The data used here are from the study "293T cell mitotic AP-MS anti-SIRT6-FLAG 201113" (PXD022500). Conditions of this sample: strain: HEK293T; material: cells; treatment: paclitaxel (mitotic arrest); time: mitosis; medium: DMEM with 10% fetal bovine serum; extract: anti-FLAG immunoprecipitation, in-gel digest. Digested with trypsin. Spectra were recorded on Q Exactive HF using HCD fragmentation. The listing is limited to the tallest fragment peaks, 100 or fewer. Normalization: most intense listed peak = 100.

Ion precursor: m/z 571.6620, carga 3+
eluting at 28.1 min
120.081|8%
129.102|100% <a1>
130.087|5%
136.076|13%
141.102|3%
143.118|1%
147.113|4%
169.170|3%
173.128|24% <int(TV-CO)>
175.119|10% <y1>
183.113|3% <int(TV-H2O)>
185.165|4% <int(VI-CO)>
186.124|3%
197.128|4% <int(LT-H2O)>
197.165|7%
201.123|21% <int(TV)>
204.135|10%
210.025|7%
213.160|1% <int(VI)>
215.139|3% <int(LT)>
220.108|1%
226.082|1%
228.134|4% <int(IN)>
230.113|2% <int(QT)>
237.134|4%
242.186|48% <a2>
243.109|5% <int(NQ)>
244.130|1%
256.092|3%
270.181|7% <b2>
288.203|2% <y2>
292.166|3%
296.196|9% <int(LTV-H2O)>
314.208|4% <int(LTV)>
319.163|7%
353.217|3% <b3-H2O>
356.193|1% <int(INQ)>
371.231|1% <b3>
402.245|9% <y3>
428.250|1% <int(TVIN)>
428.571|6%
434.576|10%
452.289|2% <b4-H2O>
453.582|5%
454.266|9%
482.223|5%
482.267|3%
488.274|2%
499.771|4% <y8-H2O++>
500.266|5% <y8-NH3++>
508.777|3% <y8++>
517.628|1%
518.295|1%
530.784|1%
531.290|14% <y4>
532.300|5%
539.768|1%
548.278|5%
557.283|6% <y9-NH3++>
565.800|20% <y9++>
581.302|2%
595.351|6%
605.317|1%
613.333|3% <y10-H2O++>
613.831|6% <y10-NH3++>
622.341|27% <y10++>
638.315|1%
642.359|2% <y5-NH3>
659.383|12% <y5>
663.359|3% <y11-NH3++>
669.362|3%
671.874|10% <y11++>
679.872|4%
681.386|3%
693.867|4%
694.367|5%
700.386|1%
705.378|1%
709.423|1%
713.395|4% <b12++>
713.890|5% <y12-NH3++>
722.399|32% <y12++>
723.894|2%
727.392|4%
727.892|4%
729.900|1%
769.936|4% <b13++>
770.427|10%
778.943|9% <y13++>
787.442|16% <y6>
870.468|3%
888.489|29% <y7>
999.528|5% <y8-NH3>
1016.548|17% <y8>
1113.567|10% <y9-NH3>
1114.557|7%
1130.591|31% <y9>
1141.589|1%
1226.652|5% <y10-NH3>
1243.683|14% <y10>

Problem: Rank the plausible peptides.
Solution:
* [Carbamidomethyl]-VLTVINQTQKENLR | probable, 85%
* another sequence or form | unlikely, 15%